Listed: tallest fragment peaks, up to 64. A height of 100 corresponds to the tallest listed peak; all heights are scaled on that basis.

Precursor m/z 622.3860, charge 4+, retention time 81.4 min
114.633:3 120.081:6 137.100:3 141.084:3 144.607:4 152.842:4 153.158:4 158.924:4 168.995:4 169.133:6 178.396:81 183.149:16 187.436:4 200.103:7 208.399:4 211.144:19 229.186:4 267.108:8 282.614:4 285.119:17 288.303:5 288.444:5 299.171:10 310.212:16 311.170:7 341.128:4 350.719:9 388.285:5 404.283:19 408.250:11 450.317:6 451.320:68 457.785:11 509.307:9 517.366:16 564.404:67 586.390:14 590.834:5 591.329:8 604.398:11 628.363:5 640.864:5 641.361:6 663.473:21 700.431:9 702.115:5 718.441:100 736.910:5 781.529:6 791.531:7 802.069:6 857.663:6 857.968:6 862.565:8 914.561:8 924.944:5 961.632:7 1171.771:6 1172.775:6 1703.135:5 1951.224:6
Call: (tmtpro)-VISNPVNSTVPIVAQVLK(tmtpro), probability 99%
Monoisotopic mass: 2485.5129 Da
Mass error: +0.8 ppm
Cleavages seen: 12 of 17
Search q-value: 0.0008
Protein: Malate dehydrogenase, mitochondrial (MDH1, P17505)
Residues: 134-151
Species: Saccharomyces cerevisiae
Measured neutral mass: 2485.515 Da
Specificity: one end was not made by the enzyme
Order taken from the database: P5-V6, N7-V10, P11-I12
Matched peaks: [(451.32, "y1"), (564.40, "y2"), (663.47, "y3"), (791.53, "y4"), (862.57, "y5"), (961.63, "y6"), (1171.77, "y8"), (586.39, "y8 2+"), (404.28, "b1"), (517.37, "b2"), (604.40, "b3"), (718.44, "b4"), (914.56, "b6"), (700.43, "b4-H2O"), (183.15, "int(PI-CO)"), (200.10, "int(AQ)"), (211.14, "int(PI)"), (299.17, "int(VAQ)"), (310.21, "int(VPI)"), (311.17, "int(NPV)"), (509.31, "int(PIVAQ)"), (1172.78, "y8 iso1")]

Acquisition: This one is from Saccharomyces cerevisiae. The sample: strain: W303; material: cells; genotype: wild type; medium: YEPD (yeast extract, peptone, glucose); method: TMT isobaric labelling. Proteolytic enzyme: trypsin. MS/MS fragmentation: HCD.